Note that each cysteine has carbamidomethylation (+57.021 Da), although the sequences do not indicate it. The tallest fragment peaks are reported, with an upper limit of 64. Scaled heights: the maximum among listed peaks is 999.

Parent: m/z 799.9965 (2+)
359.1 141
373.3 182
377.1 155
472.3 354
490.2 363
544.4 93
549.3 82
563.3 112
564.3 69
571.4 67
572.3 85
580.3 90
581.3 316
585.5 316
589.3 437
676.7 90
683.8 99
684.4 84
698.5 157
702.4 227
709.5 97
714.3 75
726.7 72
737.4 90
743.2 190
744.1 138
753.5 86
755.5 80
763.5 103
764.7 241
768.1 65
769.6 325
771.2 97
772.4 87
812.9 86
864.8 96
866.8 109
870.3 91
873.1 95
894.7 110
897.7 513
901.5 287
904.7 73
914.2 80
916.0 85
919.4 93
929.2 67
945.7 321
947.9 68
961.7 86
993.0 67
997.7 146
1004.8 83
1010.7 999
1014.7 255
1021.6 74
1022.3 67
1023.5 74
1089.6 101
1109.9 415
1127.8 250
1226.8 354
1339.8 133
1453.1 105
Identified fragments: 373.3 (y3 +LLK), 472.3 (y4 +V), 585.5 (y5 +L), 698.5 (y6 +L), 769.6 (y7 +A), 897.7 (y8 +Q), 1010.7 (y9 +L), 1109.9 (y10 +V), 377.1 (b3 +[+27.9949]-FSN), 490.2 (b4 +L), 589.3 (b5 +V), 702.4 (b6 +L), 901.5 (b8 +QA), 1014.7 (b9 +L), 1127.8 (b10 +L), 1226.8 (b11 +V), 1339.8 (b12 +L), 359.1 (b3-H2O), 571.4 (b5-H2O), 572.3 (b5-NH3), 684.4 (b6-H2O), 997.7 (b9-NH3)
Putative peptide: [+27.9949]-FSNLVLQALLVLLK (prob. 0.80); else FS[+27.9949]NLVLQALLVLLK (prob. 0.05); else none of these (prob. 0.15)

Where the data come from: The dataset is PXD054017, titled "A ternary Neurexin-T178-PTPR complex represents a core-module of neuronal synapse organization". The study covers Mus musculus and Rattus norvegicus. Conditions of this sample: material: brain membrane fraction; treatment: affinity purification with anti-RTN4R; method: Orbitrap Elite, CID top10. The digest was prepared with trypsin. Expect fragment mass errors of up to 0.5 m/z.